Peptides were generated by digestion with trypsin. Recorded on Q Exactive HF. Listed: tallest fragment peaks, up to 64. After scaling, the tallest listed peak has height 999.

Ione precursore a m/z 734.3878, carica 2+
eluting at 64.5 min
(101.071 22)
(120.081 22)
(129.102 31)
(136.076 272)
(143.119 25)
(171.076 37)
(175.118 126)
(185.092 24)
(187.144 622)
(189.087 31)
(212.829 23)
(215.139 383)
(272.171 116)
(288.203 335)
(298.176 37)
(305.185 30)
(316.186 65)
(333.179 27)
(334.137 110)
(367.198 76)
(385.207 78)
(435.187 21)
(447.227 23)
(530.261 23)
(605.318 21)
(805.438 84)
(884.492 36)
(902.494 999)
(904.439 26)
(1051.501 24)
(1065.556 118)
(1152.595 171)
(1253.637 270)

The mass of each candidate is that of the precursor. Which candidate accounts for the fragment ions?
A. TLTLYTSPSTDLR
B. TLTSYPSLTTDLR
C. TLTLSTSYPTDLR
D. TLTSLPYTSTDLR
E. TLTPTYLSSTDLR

Option B.

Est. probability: 0.99
What each peak is: y8 = 902.494, a2 = 187.144, b2 = 215.139, y2 = 288.203, immonium Y = 136.076, y11 = 1253.637, y10 = 1152.595, y1 = 175.118, b10 = 1065.556, y7 = 805.438, b4-H2O = 385.207, b3 = 316.186, internal TS-H2O = 171.076, b3-H2O = 298.176, y8-H2O = 884.492, internal TS = 189.087, internal PS = 185.092, internal SYPS = 435.187, y5 = 605.318